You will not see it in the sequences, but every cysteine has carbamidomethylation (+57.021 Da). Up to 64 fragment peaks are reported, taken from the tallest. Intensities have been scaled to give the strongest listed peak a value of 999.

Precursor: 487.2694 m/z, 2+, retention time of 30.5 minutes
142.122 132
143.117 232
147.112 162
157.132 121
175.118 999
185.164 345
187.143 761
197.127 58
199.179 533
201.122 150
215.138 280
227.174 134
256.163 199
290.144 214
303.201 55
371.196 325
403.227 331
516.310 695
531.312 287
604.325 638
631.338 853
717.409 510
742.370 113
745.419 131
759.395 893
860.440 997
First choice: TLQDLLDR
How sure: probable, 85%
Competing matches: something else [outside chance, 15%]
PTMs: none; Elemental formula: C41H72N12O15; Backbone bonds with an ion: 6 of 7; Measured neutral mass: 972.524 Da
Peak identities: 175.12 -> y1+, 187.14 -> a2+, 197.13 -> b2-H2O+, 199.18 -> LL-CO internal, 215.14 -> b2+, 227.17 -> LL internal, 290.14 -> y2+, 371.20 -> y6-H2O++, 403.23 -> y3+, 516.31 -> y4+, 631.34 -> y5+, 742.37 -> y6-NH3+, 759.40 -> y6+

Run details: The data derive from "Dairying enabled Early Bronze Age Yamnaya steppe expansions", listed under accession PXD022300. The enzyme used for digestion was trypsin. For these measurements the instrument was Q Exactive HF.